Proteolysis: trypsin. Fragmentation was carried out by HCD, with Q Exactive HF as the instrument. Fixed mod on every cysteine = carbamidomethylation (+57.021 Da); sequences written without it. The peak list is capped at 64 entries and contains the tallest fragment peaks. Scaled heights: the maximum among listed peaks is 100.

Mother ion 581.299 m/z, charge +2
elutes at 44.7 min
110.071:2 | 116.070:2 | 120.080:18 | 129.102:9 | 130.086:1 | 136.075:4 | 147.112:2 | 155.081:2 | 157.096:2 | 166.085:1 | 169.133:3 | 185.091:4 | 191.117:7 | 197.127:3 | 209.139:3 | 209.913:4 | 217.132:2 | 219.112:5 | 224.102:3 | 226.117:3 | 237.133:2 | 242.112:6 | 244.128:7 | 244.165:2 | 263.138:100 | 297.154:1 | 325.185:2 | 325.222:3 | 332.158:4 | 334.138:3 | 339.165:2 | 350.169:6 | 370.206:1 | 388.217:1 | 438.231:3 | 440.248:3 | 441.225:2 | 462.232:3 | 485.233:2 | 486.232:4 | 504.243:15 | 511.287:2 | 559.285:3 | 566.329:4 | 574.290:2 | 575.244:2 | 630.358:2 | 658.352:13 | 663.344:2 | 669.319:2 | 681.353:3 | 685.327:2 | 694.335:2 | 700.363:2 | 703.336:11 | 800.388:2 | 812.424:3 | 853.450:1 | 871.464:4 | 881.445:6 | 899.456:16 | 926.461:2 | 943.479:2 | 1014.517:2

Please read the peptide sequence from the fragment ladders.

Since the precursor at m/z 581.299 has charge 2+, its neutral mass is 1160.583 Da.

The y ions, taken from the C-terminus, build up from water plus a proton (19.018):
y1 166.085: +147.067 = F
y2 263.138: +97.053 = P
y3 350.169: +87.031 = S
y5 504.243: +154.074 = possibly G + P (order not shown)
y7 700.363: +196.120 = possibly P + V (order not shown)
y9 943.479: +243.116 = possibly D + K, or G + W, or R + S (order not shown)
y10 1014.517: +71.038 = A
The last y ion falls 147.07 short of MH+, which corresponds to F

Series: b; read from: N-terminus; start: a proton (1.007):
b2 219.112: +218.105 = possibly A + F (order not shown)
b3 334.138: +115.026 = D
b4 462.232: +128.094 = K
b5 559.285: +97.053 = P
b6 658.352: +99.067 = V
b8 812.424: +154.072 = possibly G + P (order not shown)
b9 899.456: +87.032 = S
Last b -> MH+ - H2O (whole peptide): 244.12 = possibly F + P, or L/I + M (order not shown)

From these steps alone: FADKPV<154.072>SPF.

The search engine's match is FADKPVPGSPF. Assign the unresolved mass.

154.072 = PG (calculated 154.074)
Peptide mass: 1160.587 Da (calculated).

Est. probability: 99%
Assignments: 120.080 (immonium F), 155.081 (internal PG), 157.096 (internal SP-CO), 166.085 (y1), 169.133 (internal PV-CO), 185.091 (internal SP), 191.117 (a2), 197.127 (internal PV), 219.112 (b2), 224.102 (internal PGS-H2O), 242.112 (internal PGS), 244.128 (internal DK), 263.138 (y2), 325.222 (internal KPV), 332.158 (y3-H2O), 334.138 (b3), 339.165 (internal PGSP), 350.169 (y3), 438.231 (internal PVPGS), 440.248 (internal DKPV), 441.225 (b9-H2O++), 462.232 (b4), 486.232 (y5-H2O), 504.243 (y5), 559.285 (b5), 630.358 (a6), 658.352 (b6), 700.363 (y7), 812.424 (b8), 871.464 (a9), 881.445 (b9-H2O), 899.456 (b9), 926.461 (y9-NH3), 943.479 (y9), 1014.517 (y10)